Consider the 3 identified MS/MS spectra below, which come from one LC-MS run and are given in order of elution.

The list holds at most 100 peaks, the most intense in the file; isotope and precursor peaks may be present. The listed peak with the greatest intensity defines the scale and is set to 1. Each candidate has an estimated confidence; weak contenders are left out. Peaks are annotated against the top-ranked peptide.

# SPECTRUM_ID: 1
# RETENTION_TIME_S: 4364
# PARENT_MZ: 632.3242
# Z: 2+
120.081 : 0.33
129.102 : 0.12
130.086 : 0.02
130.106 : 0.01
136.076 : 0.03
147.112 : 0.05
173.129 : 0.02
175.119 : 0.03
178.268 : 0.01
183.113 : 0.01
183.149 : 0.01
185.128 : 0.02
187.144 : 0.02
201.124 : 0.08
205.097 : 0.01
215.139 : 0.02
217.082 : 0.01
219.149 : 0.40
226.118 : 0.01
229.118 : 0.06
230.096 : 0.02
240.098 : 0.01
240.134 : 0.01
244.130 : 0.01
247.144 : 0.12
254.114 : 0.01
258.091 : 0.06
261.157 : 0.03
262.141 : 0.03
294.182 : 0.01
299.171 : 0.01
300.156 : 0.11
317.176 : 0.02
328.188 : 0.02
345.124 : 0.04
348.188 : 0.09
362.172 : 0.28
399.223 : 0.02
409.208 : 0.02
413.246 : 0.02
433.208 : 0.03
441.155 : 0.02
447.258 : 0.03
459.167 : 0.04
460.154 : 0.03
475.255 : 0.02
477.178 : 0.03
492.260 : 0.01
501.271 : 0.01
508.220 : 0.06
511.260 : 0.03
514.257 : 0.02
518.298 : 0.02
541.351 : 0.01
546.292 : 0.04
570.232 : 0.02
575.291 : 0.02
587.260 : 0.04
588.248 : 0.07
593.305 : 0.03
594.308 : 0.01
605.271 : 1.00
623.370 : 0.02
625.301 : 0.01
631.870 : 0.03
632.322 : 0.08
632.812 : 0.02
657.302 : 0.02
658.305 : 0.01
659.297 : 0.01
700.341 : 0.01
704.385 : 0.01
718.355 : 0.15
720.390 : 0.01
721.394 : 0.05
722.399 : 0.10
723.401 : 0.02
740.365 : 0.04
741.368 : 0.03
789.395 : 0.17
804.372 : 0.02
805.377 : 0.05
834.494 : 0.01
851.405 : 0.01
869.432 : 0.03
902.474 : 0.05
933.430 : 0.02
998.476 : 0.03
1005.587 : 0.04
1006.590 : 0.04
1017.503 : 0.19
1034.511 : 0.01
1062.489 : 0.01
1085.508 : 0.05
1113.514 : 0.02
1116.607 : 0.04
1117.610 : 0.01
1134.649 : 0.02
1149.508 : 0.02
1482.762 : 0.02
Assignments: 147.112 is y1; 261.157 is y2; 348.188 is y3; 508.220 is y4; 605.271 is y5; 718.355 is y6; 789.395 is y7; 902.474 is y8; 1017.503 is y9; 247.144 is b2; 362.172 is b3; 475.255 is b4; 546.292 is b5; 129.102 is y1-H2O; 130.086 is y1-NH3; 244.130 is y2-NH3; 587.260 is y5-H2O; 588.248 is y5-NH3; 700.341 is y6-H2O; 219.149 is a2; 447.258 is a4; 518.298 is a5; 632.322 is p²⁺; 185.128 is internal IA; 201.124 is internal DI-CO; 229.118 is internal DI; 230.096 is internal PC[Carbamidomethyl]-CO; 258.091 is internal PC[Carbamidomethyl]; 300.156 is internal DIA; 328.188 is internal VDI; 345.124 is internal PC[Carbamidomethyl]S; 399.223 is internal VDIA; 459.167 is internal PC[Carbamidomethyl]SN; 120.081 is immonium F; 130.106 is y1-H2O+i
Peptide candidates:
1. FVDIAIPC[Carbamidomethyl]SNK 99%
Modifications: carbamidomethylation on C8; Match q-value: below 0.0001

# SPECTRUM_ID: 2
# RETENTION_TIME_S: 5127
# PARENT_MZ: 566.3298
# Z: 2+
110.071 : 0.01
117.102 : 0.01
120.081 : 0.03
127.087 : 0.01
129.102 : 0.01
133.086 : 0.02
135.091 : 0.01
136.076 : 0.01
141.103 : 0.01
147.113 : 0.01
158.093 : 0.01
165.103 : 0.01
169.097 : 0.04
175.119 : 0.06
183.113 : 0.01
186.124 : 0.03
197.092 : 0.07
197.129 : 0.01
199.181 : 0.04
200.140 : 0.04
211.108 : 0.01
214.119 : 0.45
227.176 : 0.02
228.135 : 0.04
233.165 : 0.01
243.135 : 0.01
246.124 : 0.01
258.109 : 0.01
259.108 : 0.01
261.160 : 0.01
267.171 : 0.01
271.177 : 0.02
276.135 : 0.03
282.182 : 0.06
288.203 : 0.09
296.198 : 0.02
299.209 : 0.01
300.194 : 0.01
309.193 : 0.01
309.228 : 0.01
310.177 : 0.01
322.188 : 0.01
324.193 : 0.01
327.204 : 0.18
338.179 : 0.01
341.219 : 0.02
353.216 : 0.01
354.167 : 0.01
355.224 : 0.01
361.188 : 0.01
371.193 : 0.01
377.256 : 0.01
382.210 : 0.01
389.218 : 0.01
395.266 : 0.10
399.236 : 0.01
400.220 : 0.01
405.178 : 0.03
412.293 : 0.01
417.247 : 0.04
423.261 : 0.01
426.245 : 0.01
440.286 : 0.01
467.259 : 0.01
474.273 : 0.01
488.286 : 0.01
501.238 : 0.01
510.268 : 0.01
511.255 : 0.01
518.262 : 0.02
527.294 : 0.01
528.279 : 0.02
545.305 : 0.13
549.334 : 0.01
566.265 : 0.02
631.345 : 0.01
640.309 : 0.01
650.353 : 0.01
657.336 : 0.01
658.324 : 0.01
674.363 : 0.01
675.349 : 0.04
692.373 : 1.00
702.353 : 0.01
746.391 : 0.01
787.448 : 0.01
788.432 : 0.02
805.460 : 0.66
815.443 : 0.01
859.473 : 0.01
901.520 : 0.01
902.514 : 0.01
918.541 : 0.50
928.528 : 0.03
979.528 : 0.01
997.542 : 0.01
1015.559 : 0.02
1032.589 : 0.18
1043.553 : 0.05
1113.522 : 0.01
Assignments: 175.119 is y1; 288.203 is y2; 417.247 is y3; 545.305 is y4; 692.373 is y5; 805.460 is y6; 918.541 is y7; 1032.589 is y8; 214.119 is b2; 327.204 is b3; 440.286 is b4; 158.093 is y1-NH3; 271.177 is y2-NH3; 399.236 is y3-H2O; 400.220 is y3-NH3; 527.294 is y4-H2O; 528.279 is y4-NH3; 674.363 is y5-H2O; 675.349 is y5-NH3; 338.179 is y5-NH3²⁺; 787.448 is y6-H2O; 788.432 is y6-NH3; 901.520 is y7-NH3; 1015.559 is y8-NH3; 197.092 is b2-NH3; 309.193 is b3-H2O; 310.177 is b3-NH3; 423.261 is b4-NH3; 186.124 is a2; 299.209 is a3; 412.293 is a4; 199.181 is internal LI-CO; 200.140 is internal NL-CO; 227.176 is internal LI; 228.135 is internal NL; 233.165 is internal IF-CO; 243.135 is internal EL; 258.109 is internal QE; 261.160 is internal IF; 276.135 is internal FQ; 341.219 is internal NLI; 371.193 is internal QEL; 389.218 is internal IFQ; 405.178 is internal FQE; 488.286 is internal NLIF; 518.262 is internal IFQE; 120.081 is immonium F
Peptide candidates:
1. VNLIFQELR 99%
Modifications: none; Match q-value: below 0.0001

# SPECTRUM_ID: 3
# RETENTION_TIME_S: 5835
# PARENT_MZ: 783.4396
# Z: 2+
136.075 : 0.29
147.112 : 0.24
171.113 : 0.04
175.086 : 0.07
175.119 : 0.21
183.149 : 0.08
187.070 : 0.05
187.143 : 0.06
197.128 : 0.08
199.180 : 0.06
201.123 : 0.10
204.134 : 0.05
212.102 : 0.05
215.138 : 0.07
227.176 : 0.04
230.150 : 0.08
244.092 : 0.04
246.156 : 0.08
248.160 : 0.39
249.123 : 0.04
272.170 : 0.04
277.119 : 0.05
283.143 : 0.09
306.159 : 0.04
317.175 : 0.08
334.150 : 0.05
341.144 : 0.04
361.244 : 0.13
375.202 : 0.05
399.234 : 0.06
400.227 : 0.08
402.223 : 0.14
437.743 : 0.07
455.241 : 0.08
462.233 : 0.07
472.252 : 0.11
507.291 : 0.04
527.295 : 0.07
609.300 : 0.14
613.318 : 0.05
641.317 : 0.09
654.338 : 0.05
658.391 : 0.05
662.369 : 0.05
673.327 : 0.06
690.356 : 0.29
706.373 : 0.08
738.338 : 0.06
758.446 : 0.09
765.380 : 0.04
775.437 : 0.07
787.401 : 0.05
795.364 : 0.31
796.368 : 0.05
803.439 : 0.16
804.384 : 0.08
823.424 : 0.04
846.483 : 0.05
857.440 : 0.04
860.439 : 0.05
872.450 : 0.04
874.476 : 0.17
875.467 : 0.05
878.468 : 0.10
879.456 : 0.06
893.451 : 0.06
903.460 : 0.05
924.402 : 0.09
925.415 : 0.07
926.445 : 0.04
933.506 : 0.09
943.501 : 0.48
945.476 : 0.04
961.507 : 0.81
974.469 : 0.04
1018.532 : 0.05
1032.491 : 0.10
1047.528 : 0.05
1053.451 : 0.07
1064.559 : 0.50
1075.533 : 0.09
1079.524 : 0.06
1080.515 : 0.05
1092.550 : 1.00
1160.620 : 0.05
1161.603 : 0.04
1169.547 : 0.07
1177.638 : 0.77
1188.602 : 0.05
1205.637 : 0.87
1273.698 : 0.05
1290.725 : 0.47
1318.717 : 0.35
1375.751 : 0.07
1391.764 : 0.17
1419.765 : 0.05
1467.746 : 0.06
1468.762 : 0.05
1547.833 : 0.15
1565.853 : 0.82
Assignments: 147.112 is y1; 248.160 is y2; 361.244 is y3; 399.234 is b3; 527.295 is b4; 690.356 is b5; 803.439 is b6; 402.223 is b6²⁺; 874.476 is b7; 437.743 is b7²⁺; 961.507 is b8; 1092.550 is b9; 1205.637 is b10; 1318.717 is b11; 1419.765 is b12; 230.150 is y2-H2O; 1391.764 is y12-H2O; 673.327 is b5-NH3; 943.501 is b8-H2O; 472.252 is b8-H2O²⁺; 1188.602 is b10-NH3; 846.483 is a7; 1064.559 is a9; 1177.638 is a10; 1290.725 is a11; 187.143 is internal LT-CO; 197.128 is internal LT-H2O; 199.180 is internal LL-CO; 215.138 is internal LT; 227.176 is internal LL; 136.075 is immonium Y
Peptide candidates:
1. RIEQYIASMLLTK 99%
Modifications: none; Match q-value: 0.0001
Probable co-eluting peptide: AFVHWYVGEGM[Oxidation]EEGEFSEAR/3 at m/z 782.68, with 175.119 is y1; 246.156 is y2; 455.241 is b4; 462.233 is y4; 609.300 is y5; 641.317 is b5; 738.338 is y6; 795.364 is y7; 804.384 is b6; 924.402 is y8; 1053.451 is y9

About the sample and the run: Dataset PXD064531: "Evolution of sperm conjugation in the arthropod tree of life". Sample conditions: organism: Cuerna striata; material: spermatostyles (pooled from several males); extract: SDS-PAGE gel slice, in-gel tryptic digest; fraction: gel slice 2. Proteolysis was carried out with trypsin. The measurements were made on Orbitrap Fusion Lumos.